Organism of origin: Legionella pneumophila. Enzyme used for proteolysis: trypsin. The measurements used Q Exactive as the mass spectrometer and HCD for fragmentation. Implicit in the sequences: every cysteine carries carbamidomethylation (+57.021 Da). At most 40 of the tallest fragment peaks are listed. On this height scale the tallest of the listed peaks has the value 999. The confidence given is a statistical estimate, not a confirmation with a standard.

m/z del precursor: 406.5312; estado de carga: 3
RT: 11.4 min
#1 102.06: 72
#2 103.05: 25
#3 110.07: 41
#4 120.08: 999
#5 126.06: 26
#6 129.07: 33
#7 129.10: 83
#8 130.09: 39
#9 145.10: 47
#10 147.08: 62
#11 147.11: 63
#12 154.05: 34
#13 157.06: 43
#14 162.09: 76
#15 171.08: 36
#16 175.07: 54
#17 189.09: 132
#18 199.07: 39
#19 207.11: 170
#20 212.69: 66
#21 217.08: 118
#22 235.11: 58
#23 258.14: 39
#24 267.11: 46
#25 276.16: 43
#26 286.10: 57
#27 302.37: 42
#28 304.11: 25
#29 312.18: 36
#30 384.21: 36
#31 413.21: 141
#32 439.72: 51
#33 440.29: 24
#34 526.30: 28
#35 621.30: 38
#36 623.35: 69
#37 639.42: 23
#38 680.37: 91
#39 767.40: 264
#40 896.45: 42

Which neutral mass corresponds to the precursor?
1216.572 Da. Working: subtract the proton mass 1.00728 from the m/z, then multiply by 3.

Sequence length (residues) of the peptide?
The peptide has 11 residues.

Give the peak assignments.
147.11 [y1 +K]; 276.16 [y2 +E]; 413.21 [y3 +H]; 207.11 [y3++]; 526.30 [y4 +I]; 623.35 [y5 +P]; 312.18 [y5++]; 680.37 [y6 +G]; 767.40 [y7 +S]; 384.21 [y7++]; 896.45 [y8 +E]; 235.11 [b2 +FS]; 129.10 [y1-H2O]; 130.09 [y1-NH3]; 258.14 [y2-H2O]; 439.72 [y8-H2O++]; 147.08 [int. SS-CO]; 157.06 [int. SS-H2O]; 175.07 [int. SS]; 189.09 [int. SE-CO]; 199.07 [int. SE-H2O]; 217.08 [int. SE]; 267.11 [int. HE]; 286.10 [int. SSE-H2O]; 304.11 [int. SSE]; 102.06 [imm(E)]; 110.07 [imm(H)]; 120.08 [imm(F)]

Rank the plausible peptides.
1) FSSESGPIHEK	confident

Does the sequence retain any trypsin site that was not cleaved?
There are none.

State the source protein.
Alpha-2-macroglobulin (NCTC12000_01797, A0A378K9B0), residues 1495 to 1505 (other genes whose proteins hold it: 4).

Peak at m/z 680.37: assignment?
The annotation at m/z 680.37 is y6, which stands for the last 6 residues (GPIHEK), charge 1+.

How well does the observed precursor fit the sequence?
With a calculated m/z of 406.5314, the error comes to -0.5 ppm.